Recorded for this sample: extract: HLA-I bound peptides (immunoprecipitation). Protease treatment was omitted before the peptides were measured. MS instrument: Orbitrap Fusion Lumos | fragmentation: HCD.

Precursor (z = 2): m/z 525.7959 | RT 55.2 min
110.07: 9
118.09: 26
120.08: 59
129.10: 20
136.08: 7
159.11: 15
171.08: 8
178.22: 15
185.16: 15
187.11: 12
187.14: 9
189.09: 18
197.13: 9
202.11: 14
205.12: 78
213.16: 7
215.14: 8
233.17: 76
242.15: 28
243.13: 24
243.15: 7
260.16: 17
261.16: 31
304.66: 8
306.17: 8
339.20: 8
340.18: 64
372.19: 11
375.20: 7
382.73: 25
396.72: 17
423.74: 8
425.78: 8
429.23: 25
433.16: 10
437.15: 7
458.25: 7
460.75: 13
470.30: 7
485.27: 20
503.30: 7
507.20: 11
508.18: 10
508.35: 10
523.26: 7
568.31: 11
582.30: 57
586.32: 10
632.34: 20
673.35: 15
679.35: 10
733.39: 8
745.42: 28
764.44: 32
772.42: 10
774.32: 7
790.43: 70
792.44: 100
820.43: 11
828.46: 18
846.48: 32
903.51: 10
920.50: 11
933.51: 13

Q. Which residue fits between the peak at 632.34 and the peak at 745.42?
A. Subtraction gives 113.08, which matches the residue mass of leucine or isoleucine (L/I) (113.08).

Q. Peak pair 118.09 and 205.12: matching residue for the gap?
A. The match is serine (S): gap 87.03, residue mass 87.03.

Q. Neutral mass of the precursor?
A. Evaluating 2 × (m/z − 1.00728) gives 1049.577 Da.

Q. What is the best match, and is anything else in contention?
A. FLNKEITSV - 99%

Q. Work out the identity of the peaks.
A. y(1)+ at 118.09, y(2)+ at 205.12, y(3)+ at 306.17, y(7)+ at 790.43, y(8)+ at 903.51, b(2)+ at 261.16, b(3)+ at 375.20, b(4)+ at 503.30, b(5)+ at 632.34, b(6)+ at 745.42, b(7)+ at 846.48, b(7)++ at 423.74, b(8)+ at 933.51, y(2)-H2O+ at 187.11, y(7)-H2O+ at 772.42, b(7)-H2O+ at 828.46, b(8)-H2O++ at 458.25, a(2)+ at 233.17, int TS-H2O at 171.08, int IT-CO at 187.14, int TS at 189.09, int IT-H2O at 197.13, int IT at 215.14, int EI at 243.13, int NK at 243.15, int NKE at 372.19, int LNKE at 485.27, immonium F at 120.08